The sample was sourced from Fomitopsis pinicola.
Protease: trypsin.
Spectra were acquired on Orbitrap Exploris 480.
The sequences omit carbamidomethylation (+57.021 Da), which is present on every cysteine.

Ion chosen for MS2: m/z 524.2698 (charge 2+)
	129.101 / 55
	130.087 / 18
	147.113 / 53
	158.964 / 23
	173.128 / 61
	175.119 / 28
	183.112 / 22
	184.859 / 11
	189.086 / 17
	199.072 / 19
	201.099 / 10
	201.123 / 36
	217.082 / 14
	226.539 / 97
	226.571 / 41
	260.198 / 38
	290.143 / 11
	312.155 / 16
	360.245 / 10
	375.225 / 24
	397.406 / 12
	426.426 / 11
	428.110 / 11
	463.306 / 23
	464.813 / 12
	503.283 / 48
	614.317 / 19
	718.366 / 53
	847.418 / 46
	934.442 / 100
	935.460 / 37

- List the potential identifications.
  LSESQGADLK
Probability: 99%

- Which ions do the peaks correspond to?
  129.101 y1-18, 130.087 y1-17, 147.113 y1, 173.128 a2, 183.112 b2-18, 189.086 internal SE-28, 199.072 internal SE-18, 201.123 b2, 217.082 internal SE, 260.198 y2, 312.155 b3-18, 375.225 y3, 503.283 y5, 614.317 y6-17, 718.366 y7, 847.418 y8, 934.442 y9

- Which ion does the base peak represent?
  It is y9 at m/z 934.442: the last 9 residues (SESQGADLK), charge 1+.